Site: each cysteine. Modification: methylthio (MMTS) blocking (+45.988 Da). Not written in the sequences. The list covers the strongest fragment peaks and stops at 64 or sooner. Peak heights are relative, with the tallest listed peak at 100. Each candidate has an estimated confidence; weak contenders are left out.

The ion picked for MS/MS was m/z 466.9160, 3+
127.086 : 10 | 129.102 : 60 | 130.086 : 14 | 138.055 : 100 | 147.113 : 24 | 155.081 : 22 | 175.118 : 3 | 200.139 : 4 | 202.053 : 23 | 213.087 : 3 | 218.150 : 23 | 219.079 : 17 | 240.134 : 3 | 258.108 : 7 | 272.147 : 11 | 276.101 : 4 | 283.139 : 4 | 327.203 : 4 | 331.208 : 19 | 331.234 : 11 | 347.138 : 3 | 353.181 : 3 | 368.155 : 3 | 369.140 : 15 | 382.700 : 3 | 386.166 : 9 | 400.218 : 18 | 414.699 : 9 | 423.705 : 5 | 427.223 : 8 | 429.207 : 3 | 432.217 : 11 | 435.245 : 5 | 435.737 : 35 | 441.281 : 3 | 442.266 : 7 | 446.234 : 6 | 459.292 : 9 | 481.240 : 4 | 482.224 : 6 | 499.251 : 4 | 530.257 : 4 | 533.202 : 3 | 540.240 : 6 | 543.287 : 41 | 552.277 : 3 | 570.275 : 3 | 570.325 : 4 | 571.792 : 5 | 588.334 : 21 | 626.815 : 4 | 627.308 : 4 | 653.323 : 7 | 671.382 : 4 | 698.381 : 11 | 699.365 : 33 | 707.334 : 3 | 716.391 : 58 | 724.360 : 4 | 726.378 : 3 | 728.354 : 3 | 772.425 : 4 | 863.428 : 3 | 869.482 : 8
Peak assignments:
175.118  y1 +R
331.208  y3 +VG
446.234  y4 +D
543.287  y5 +P
272.147  y5++
671.382  y6 +K
772.425  y7 +T
869.482  y8 +P
435.245  y8++
571.792  y11++ +GDT
429.207  b4
530.257  b5 +T
627.308  b6 +P
728.354  b7 +T
626.815  y12-H2O++
240.134  b2-NH3
Candidate peptides:
* KQGDTPTKPDVGR, 99%
Modifications: none
Molecular formula: C58H99N19O21
Calculated monoisotopic mass: 1397.7263 Da
Share of listed intensity explained: 17%
Order taken from the database: K1-Q2, G3-D4, V11-G12
Likely also present: AM[Oxidation]QEQLAK/2 at m/z 467.74, with y1 147.113, y2 218.150, b2 219.079, y3 331.234, b3 347.138, y4 459.292, y5 588.334, y6 716.391, y7 863.428

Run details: The sample comes from Marchantia polymorpha. Digestion enzyme: trypsin. Data were collected with HCD fragmentation on Orbitrap Exploris 480.